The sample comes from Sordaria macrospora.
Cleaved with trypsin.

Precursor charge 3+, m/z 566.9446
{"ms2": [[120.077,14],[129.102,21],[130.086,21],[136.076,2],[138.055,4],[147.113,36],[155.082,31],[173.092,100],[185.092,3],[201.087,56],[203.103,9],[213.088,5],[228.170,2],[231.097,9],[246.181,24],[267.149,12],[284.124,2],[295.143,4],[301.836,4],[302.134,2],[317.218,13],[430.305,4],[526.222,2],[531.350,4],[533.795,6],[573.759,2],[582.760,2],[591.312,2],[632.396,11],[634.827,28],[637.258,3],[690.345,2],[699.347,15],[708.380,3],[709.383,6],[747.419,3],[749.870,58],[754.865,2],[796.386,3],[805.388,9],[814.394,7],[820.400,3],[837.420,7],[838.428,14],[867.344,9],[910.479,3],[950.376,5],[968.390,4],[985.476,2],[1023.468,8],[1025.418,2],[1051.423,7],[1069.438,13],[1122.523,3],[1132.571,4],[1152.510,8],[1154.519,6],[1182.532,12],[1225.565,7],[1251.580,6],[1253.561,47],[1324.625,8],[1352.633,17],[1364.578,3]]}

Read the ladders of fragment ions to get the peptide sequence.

The precursor sits at m/z 566.9446 with charge 3+, so the neutral mass is 1697.812 Da.

y series, C-terminal residue first, counted from water plus a proton (19.018):
y1 147.113: +128.095 = K
y2 246.181: +99.068 = V
y3 317.218: +71.037 = A
y4 430.305: +113.087 = L/I
y5 531.350: +101.045 = T
y6 632.396: +101.046 = T
y7 747.419: +115.023 = D
y8 910.479: +163.060 = Y
How far from the last y ion to MH+? 788.34 = a gap, left open

For the b series, read from the N-terminus and start from a proton (1.007):
b2 201.087: +200.080 = perhaps A + E (order unknown)
b3 302.134: +101.047 = T

Given the precursor mass, the b ion at 302.134 and the y ion at 910.479 break bonds that are 487.21 apart: a gap, left open

Sequence with mass gaps: [gap 200.080]T[gap 487.21]YDTTLAVK. Mass does not tell L from I, so L stands for either.

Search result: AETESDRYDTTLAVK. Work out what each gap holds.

AE weighs 200.080, for the gap of 200.080.
ESDR weighs 487.203, for the gap of 487.21.
The peptide's calculated mass is 1697.811 Da.

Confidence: very strong
Fragment ions: 129.102 [y1-H2O], 130.086 [y1-NH3], 136.076 [imm. Y], 147.113 [y1], 173.092 [a2], 185.092 [TT-H2O internal], 201.087 [b2], 203.103 [TT internal], 213.088 [ET-H2O internal], 228.170 [y2-H2O], 231.097 [ET internal], 246.181 [y2], 284.124 [b3-H2O], 302.134 [b3], 317.218 [y3], 430.305 [y4], 531.350 [y5], 533.795 [y9++], 591.312 [y10++], 632.396 [y6], 634.827 [y11++], 690.345 [y12-H2O++], 699.347 [y12++], 747.419 [y7], 749.870 [y13++], 805.388 [y14-H2O++], 814.394 [y14++], 910.479 [y8]